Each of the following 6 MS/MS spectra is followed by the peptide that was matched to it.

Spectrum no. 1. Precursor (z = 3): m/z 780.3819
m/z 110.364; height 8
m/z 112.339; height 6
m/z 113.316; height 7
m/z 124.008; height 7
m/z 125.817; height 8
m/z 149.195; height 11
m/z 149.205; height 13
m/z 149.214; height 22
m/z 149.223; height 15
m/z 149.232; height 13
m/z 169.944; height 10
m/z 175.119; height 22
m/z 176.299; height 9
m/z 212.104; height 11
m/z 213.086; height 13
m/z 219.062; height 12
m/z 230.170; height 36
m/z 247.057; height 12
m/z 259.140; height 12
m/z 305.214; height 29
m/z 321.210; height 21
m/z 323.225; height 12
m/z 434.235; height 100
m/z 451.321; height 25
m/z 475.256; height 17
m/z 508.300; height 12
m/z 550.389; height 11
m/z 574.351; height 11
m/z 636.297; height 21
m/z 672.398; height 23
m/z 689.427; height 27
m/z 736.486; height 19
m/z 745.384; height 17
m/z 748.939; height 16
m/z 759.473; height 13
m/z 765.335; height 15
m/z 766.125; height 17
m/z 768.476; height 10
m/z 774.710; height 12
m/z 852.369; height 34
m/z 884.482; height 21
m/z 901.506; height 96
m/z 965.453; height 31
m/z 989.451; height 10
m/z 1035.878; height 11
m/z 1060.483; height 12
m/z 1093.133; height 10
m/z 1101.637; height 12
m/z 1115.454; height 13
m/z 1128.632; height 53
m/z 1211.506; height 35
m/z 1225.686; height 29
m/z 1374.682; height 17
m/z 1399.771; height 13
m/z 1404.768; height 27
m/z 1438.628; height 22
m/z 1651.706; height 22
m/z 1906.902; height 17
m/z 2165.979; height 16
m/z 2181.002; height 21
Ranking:
* [+304.2071]-LRDPDINPC[+45.9877]LSESDASTR (highly likely, 90%)
Precursor neutral mass: 2338.124 Da
Peak labels:
ion	m/z
y1	175.119
y4	434.235
y6	636.297
y7	765.335
y8	852.369
y9	965.453
y11	1211.506
y13	1438.628
b3	689.427
b5	901.506
b7	1128.632
b8	1225.686
b9	1374.682
y2-NH3	259.140
b3-NH3	672.398
b4-H2O	768.476
b5-NH3	884.482
parent-NH3(3+)	774.710
internal NP	212.104
internal DP	213.086
internal PC[+45.9877]-CO	219.062
internal PC[+45.9877]	247.057
cleaved tag	305.214

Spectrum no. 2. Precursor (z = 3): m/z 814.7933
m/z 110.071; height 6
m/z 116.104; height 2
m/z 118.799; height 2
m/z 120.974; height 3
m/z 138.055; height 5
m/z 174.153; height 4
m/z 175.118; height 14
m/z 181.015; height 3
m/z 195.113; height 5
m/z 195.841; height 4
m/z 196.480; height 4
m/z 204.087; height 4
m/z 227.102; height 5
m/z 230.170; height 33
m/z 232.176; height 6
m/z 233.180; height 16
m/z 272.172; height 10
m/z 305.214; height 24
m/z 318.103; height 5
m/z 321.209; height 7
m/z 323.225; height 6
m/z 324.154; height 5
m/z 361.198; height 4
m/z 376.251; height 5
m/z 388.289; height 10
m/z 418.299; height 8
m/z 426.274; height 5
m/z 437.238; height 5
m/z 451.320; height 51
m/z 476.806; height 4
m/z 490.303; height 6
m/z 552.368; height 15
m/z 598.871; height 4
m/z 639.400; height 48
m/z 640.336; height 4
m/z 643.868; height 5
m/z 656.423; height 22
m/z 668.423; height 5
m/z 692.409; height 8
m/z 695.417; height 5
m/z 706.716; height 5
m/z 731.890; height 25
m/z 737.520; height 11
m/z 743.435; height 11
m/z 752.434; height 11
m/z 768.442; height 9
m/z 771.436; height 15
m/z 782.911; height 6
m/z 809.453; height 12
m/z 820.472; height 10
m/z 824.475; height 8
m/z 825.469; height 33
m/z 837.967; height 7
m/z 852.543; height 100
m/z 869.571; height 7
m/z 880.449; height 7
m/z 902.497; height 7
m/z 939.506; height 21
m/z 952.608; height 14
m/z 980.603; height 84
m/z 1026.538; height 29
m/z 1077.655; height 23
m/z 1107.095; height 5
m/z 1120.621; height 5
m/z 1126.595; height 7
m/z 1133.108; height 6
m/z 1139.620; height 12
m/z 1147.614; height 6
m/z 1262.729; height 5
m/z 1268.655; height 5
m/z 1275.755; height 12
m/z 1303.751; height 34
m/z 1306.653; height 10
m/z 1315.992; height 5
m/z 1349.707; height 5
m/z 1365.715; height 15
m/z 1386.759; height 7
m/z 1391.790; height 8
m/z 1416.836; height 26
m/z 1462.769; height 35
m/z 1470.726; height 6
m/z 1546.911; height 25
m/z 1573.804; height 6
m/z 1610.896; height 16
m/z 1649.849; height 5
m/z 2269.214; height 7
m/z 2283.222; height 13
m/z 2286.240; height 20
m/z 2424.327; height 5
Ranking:
* (tmtpro)-K(tmtpro)DQPPELSNGESTK(tmtpro) (almost certain, 99%)
Error: -0.1 ppm
Bonds covered: 13 of 13
Precursor neutral mass: 2441.358 Da
Residues the ladder does not order: none
Peak labels:
ion	m/z
y1	451.320
y2	552.368
y3	639.400
y4	768.442
y5	825.469
y6	939.506
y7	1026.538
y8	1139.620
y9	1268.655
y10	1365.715
y11	1462.769
y11(2+)	731.890
b1	737.520
b2	852.543
b3	980.603
b4	1077.655
b6	1303.751
b7	1416.836
b8(2+)	752.434
b9(2+)	809.453
b10(2+)	837.967
b11(2+)	902.497
y12-NH3	1573.804
b6-NH3(2+)	643.868
b8-H2O(2+)	743.435
a3	952.608
a6	1275.755
internal PP	195.113
internal PE	227.102
internal PPE	324.154
internal PPEL	437.238
cleaved tag	305.214

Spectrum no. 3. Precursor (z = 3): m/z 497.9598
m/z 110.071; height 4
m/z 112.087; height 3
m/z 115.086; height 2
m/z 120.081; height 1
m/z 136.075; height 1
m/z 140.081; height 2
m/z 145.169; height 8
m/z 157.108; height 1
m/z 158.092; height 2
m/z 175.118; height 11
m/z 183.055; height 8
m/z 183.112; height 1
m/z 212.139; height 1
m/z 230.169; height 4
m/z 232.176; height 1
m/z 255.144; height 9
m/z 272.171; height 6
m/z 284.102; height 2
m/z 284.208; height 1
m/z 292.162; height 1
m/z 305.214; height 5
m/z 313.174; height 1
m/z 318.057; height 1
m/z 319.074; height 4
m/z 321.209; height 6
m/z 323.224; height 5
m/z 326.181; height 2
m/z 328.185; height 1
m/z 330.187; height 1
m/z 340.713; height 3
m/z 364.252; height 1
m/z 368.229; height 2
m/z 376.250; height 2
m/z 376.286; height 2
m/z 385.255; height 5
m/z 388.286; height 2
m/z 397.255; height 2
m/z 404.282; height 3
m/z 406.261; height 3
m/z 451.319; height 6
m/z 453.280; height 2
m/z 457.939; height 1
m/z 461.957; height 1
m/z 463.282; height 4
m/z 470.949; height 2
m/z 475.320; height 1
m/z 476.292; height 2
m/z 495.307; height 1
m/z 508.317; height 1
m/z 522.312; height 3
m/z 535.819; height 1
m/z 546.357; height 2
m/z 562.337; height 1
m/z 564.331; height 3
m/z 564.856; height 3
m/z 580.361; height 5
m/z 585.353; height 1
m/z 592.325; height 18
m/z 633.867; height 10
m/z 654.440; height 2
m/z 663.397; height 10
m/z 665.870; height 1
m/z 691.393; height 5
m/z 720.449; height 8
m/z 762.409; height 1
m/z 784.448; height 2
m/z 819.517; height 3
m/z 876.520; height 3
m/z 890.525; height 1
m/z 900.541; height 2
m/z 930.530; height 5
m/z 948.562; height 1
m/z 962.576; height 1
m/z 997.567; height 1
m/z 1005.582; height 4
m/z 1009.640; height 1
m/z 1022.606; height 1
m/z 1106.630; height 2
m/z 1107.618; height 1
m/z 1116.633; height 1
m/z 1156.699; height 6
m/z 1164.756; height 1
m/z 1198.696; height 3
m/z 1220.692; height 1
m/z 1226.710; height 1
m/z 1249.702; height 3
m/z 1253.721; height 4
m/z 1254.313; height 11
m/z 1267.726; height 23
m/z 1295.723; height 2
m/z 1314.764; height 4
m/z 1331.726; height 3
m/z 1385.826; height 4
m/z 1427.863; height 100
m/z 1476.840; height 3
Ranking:
* (tmtpro)-TGEVM(ox)RILPR (almost certain, 99%)
Error: +0.8 ppm
Bonds covered: 8 of 9
Precursor neutral mass: 1490.858 Da
Residues the ladder does not order: R6-I7
Peak labels:
ion	m/z
y1	175.118
y2	272.171
y3	385.255
y5	654.440
y7	900.541
b1	406.261
b2	463.282
b3	592.325
b4	691.393
b7	1107.618
b8	1220.692
y1-H2O	157.108
y1-NH3	158.092
y2-NH3	255.144
y3-NH3	368.229
y6-NH3	784.448
y9-CH4SO	1022.606
b6-CH4SO	930.530
b8-CH4SO	1156.699
a3	564.331
a4	663.397
R-NH3 immonium	112.087
cleaved tag	305.214

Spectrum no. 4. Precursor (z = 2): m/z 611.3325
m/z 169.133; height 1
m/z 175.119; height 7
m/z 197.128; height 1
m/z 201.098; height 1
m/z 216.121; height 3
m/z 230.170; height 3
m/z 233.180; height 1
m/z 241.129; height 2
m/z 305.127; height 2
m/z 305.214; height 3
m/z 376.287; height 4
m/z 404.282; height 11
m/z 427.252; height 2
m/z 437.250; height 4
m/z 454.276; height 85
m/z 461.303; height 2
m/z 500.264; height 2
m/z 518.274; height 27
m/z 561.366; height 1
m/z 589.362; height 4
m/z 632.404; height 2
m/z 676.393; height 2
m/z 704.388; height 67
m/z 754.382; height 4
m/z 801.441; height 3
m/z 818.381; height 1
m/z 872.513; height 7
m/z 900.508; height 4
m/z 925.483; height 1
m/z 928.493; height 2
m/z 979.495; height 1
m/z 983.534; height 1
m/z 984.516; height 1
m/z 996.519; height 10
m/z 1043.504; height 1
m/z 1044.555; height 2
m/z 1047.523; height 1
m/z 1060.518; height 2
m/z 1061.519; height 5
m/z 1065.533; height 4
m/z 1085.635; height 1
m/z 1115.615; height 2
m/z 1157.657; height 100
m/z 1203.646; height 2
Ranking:
* (tmtpro)-VGQDPVM(ox)R (almost certain, 99%)
Error: -0.3 ppm
Bonds covered: 7 of 7
Precursor neutral mass: 1220.650 Da
Residues the ladder does not order: none
Peak labels:
ion	m/z
y1	175.119
y4	518.274
y7	818.381
b1	404.282
b2	461.303
b3	589.362
b4	704.388
b5	801.441
b6	900.508
y2-NH3	305.127
y4-CH4SO	454.276
y4-H2O	500.264
y7-CH4SO	754.382
a1	376.287
a3	561.366
a4	676.393
a6	872.513
cleaved tag	305.214

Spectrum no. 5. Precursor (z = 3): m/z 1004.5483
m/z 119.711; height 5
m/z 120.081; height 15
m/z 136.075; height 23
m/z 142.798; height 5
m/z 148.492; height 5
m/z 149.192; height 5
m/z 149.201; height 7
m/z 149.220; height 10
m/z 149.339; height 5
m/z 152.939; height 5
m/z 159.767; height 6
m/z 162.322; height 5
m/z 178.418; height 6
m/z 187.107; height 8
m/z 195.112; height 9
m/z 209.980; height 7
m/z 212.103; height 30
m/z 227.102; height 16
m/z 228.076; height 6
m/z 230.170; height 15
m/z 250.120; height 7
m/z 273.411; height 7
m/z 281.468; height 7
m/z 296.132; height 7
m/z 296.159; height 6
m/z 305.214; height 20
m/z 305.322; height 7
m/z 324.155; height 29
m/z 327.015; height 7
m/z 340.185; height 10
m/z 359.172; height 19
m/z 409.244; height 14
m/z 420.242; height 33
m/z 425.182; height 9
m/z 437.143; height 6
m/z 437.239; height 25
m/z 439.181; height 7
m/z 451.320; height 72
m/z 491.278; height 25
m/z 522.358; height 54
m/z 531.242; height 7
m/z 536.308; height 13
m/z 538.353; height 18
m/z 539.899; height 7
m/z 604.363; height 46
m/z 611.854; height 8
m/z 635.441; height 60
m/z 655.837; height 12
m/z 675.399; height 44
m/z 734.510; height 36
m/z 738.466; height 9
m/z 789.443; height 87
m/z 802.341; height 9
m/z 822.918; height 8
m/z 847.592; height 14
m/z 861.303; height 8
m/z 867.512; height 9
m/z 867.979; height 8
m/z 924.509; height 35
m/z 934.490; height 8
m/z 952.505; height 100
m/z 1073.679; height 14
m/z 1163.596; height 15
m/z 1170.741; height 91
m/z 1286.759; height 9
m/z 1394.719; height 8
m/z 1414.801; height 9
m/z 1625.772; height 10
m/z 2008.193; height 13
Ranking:
* (tmtpro)-DALANYPNFTSVEDPPEIVLAK(tmtpro) (almost certain, 99%)
Error: +2.7 ppm
Bonds covered: 15 of 21
Precursor neutral mass: 3010.623 Da
Residues the ladder does not order: P7-N8, F9-V12, E13-D14, P16-E17
Peak labels:
ion	m/z
y1	451.320
y2	522.358
y3	635.441
y4	734.510
y5	847.592
y7	1073.679
y8	1170.741
y10	1414.801
b1	420.242
b2	491.278
b3	604.363
b4	675.399
b5	789.443
b6	952.505
b8	1163.596
b6-H2O	934.490
a6	924.509
internal SV	187.107
internal PP	195.112
internal PN	212.103
internal PE	227.102
internal PPE	324.155
internal PEI	340.185
internal PNF	359.172
internal PPEI	437.239
internal EDPP	439.181
internal PPEIV	536.308
F immonium	120.081
Y immonium	136.075
cleaved tag	305.214

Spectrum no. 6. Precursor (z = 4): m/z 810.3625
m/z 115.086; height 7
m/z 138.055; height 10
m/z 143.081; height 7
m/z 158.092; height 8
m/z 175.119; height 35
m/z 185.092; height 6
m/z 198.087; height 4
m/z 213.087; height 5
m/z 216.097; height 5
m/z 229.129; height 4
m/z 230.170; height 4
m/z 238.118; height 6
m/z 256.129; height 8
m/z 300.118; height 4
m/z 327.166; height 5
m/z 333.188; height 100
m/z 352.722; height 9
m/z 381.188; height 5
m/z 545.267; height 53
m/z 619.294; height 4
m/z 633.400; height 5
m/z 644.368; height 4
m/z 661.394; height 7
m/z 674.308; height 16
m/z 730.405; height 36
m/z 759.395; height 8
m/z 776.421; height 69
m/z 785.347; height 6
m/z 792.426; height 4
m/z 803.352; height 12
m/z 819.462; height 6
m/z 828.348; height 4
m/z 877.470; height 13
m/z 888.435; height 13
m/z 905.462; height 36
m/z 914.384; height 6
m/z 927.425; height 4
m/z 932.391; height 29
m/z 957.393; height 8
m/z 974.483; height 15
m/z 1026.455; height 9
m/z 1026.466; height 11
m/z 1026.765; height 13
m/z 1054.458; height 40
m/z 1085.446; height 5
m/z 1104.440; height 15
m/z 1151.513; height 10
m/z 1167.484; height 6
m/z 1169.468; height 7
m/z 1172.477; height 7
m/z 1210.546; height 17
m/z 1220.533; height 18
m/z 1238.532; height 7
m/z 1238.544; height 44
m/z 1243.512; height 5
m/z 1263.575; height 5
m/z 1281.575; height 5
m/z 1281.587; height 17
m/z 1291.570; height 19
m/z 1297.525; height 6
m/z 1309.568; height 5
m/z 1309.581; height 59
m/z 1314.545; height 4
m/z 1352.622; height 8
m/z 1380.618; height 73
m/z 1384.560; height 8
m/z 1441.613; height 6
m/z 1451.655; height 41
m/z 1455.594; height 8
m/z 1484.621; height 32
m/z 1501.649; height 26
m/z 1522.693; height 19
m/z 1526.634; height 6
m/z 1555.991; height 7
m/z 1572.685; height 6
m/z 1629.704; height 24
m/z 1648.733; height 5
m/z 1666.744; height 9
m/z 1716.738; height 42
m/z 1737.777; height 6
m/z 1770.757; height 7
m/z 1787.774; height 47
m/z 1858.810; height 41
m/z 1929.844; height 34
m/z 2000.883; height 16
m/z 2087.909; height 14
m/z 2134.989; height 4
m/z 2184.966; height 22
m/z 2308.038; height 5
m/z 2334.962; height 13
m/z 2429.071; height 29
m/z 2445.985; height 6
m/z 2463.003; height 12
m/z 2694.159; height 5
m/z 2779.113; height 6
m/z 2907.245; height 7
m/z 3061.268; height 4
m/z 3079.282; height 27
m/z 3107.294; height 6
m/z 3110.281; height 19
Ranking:
* [+304.2071]-RAEDEC[+45.9877]PSAAAASGAPGSRGDEEEPDSAR (highly likely, 90%)
Precursor neutral mass: 3237.421 Da
Peak labels:
ion	m/z
y1	175.119
y3	333.188
y5	545.267
y6	674.308
y7	803.352
y8	932.391
y10	1104.440
y14	1501.649
y15	1572.685
y16	1629.704
y17	1716.738
y18	1787.774
y19	1858.810
y20	1929.844
y21	2000.883
y22	2087.909
y23	2184.966
y24(2+)	1167.484
y25	2463.003
b3	661.394
b4	776.421
b5	905.462
b6	1054.458
b7	1151.513
b8	1238.544
b9	1309.581
b10	1380.618
b11	1451.655
b12	1522.693
b14	1666.744
b15	1737.777
b19	2134.989
b24	2694.159
y1-NH3	158.092
y2-NH3	229.129
y4-NH3(2+)	216.097
y7-H2O	785.347
y8-H2O	914.384
y11-NH3	1243.512
y14-NH3	1484.621
y18-NH3	1770.757
y25-NH3	2445.985
b3-NH3	644.368
b4-NH3	759.395
b5-NH3	888.435
b8-H2O	1220.533
b9-H2O	1291.570
b14-H2O	1648.733
a3	633.400
a5	877.470
a6	1026.466
a8	1210.546
a9	1281.587
a10	1352.622
internal AA-CO	115.086
internal AA	143.081
internal PS	185.092
internal PD	213.087
internal PSA-H2O	238.118
internal PSA	256.129
internal PDS	300.118
internal PSAA	327.166

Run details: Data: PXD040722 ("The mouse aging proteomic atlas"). Species: Mus musculus. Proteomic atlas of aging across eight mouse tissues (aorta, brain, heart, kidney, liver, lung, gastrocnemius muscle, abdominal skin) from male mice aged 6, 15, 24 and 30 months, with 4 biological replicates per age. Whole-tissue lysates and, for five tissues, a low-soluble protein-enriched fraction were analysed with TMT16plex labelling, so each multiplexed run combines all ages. The proteins were cleaved with trypsin. Data were collected on Orbitrap Fusion Lumos.